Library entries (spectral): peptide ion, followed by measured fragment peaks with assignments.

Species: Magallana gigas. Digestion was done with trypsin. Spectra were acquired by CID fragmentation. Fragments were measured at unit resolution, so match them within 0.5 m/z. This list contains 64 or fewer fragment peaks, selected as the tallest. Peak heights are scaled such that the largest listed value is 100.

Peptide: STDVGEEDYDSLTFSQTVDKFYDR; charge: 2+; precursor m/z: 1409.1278
(600.36 : 6) [y4]
(728.44 : 42) [y5]
(729.46 : 11) [y5 isotope]
(808.46 : 3)
(815.35 : 3) [b8-H2O]
(833.31 : 5) [b8]
(843.46 : 11) [y6]
(844.58 : 3) [y6 isotope]
(854.21 : 4) [y14++]
(942.50 : 6) [y7]
(984.04 : 3)
(993.24 : 22) [y16++]
(1043.58 : 10) [y8]
(1044.59 : 4) [y8 isotope]
(1050.76 : 9) [y17++]
(1075.30 : 3)
(1093.35 : 4) [b10-H2O]
(1106.34 : 6)
(1111.35 : 14) [b10]
(1112.37 : 3) [b10 isotope]
(1115.34 : 12) [y18++]
(1153.96 : 3)
(1154.69 : 3) [y9-NH3]
(1171.67 : 5) [y9]
(1198.64 : 3) [b11]
(1207.96 : 4)
(1208.63 : 7)
(1248.58 : 9) [y21-H2O++]
(1249.20 : 11)
(1257.86 : 100) [y21++]
(1258.70 : 28)
(1259.58 : 9)
(1306.61 : 4)
(1315.40 : 13) [y22++]
(1376.90 : 3)
(1378.27 : 3)
(1382.48 : 7)
(1383.16 : 5)
(1385.28 : 4)
(1387.03 : 4)
(1387.66 : 8) [y11-H2O]
(1388.74 : 3)
(1391.08 : 8)
(1391.87 : 17)
(1394.39 : 5)
(1506.69 : 19) [y12]
(1507.76 : 10) [y12 isotope]
(1532.52 : 3)
(1541.62 : 3) [b14-H2O]
(1559.35 : 3)
(1619.72 : 5) [y13]
(1620.85 : 3) [y13 isotope]
(1688.73 : 6)
(1689.79 : 4)
(1706.80 : 58) [y14]
(1707.82 : 37) [y14 isotope]
(1708.88 : 3)
(1810.75 : 2)
(1821.86 : 8) [y15]
(1822.86 : 4) [y15 isotope]
(1966.91 : 4) [y16-H2O]
(1967.95 : 3)
(1985.13 : 27) [y16]
(1986.09 : 16) [y16 isotope]
Probability correct: 99%